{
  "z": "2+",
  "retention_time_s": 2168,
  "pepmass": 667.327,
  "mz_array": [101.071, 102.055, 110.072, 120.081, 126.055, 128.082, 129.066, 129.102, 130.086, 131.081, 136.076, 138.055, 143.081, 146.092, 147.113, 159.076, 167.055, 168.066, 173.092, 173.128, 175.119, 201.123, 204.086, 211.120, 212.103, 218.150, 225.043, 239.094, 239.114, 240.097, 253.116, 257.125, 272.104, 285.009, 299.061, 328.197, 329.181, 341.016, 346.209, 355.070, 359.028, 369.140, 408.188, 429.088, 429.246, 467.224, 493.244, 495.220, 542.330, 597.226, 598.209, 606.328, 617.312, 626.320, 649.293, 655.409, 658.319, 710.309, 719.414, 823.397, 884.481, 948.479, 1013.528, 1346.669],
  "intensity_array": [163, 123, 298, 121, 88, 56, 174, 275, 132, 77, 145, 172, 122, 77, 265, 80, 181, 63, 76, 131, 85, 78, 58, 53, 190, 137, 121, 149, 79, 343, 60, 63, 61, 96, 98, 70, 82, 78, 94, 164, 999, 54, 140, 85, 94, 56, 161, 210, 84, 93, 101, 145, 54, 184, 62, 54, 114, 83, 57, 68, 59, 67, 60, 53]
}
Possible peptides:
1. QQENDLLM(ox)QAK (99%)
Modifications: oxidation on M8 | Formula: C54H92N16O21S | Theoretical neutral mass: 1332.6344 Da | Bond coverage: 8 of 10 | Protein match: Protein no-on-transient A (nonA-l, Q7JPC7) | Protein positions: 569-579 | Taxon: Drosophila melanogaster
Peak identities: y(1) at 147.113 | y(2) at 218.150 | y(3) at 346.209 | y(4) at 493.244 | y(5) at 606.328 | y(6) at 719.414 | y(8) at 948.479 | b(2) at 257.125 | y(1)-H2O at 129.102 | y(1)-NH3 at 130.086 | y(2)-NH3 at 201.123 | y(3)-H2O at 328.197 | y(3)-NH3 at 329.181 | y(4)-CH4SO at 429.246 | y(5)-CH4SO at 542.330 | y(6)-CH4SO at 655.409 | y(8)-CH4SO at 884.481 | y(9)-CH4SO at 1013.528 | b(2)-H2O at 239.114 | b(2)-NH3 at 240.097 | b(3)-NH3 at 369.140 | b(5)-H2O at 597.226 | b(5)-NH3 at 598.209 | b(6)-H2O at 710.309 | b(7)-H2O at 823.397 | a(1) at 101.071 | precursor-H2O++ at 658.319 | Imm-E at 102.055

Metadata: organism=Drosophila melanogaster. The enzyme used for digestion was trypsin. Instrument: Q Exactive; fragmentation: HCD.